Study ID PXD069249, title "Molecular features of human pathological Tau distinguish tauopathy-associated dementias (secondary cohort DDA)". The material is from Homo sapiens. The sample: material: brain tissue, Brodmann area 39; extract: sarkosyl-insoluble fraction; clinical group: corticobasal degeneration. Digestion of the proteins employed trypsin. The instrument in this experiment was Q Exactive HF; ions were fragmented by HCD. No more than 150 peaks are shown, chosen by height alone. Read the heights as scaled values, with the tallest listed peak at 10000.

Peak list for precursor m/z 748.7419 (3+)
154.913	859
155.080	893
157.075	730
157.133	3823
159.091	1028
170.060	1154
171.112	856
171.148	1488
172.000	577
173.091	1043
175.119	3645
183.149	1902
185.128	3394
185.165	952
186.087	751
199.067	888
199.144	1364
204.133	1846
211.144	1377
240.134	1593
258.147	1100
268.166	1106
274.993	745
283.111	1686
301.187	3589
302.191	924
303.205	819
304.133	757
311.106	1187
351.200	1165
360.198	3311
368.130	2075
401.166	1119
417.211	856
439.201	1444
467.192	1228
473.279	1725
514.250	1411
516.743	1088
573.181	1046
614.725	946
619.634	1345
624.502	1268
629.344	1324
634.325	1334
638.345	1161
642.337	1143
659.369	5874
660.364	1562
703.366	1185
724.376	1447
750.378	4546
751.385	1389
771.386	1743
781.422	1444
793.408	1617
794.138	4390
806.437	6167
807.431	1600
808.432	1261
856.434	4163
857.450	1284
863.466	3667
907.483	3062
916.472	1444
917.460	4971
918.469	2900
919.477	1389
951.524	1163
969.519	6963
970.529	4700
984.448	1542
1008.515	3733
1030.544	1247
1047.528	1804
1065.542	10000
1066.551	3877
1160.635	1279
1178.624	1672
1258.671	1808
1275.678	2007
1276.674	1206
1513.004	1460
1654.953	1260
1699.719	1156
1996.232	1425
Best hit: VVEKPSTDLPLGTTFWLGQR
Assignment confidence: high, 99%
Elemental formula: C103H162N26O30 | Theoretical neutral mass: 2243.1950 Da | Matched intensity: 51% | Cleavages seen: 12 of 19 | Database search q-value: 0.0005 | Protein: Protein kinase C-binding protein NELL2 (NELL2, Q99435) | Species: Homo sapiens | Residues whose order the peaks leave open: E3-D8, G18-Q19
Matched peaks: 175.119 y1, 360.198 y3, 473.279 y4, 659.369 y5, 806.437 y6, 907.483 y7, 1008.515 y8, 1065.542 y9, 1178.624 y10, 1275.678 y11, 638.345 y11²⁺, 199.144 b2, 856.434 b8, 969.519 b9, 642.337 y5-NH3, 1047.528 y9-H2O, 1160.635 y10-H2O, 1258.671 y11-NH3, 629.344 y11-H2O²⁺, 268.166 b5-H2O²⁺, 724.376 b7-NH3, 951.524 b9-H2O, 660.364 b13-H2O²⁺, 171.148 a2, 171.112 LG internal, 183.149 LP-CO internal, 186.087 GQ internal, 211.144 LP internal, 401.166 PSTD internal, 514.250 PSTDL internal, 159.091 imm W, 970.529 b9+i, 1066.551 y9+i, 1276.674 y11+i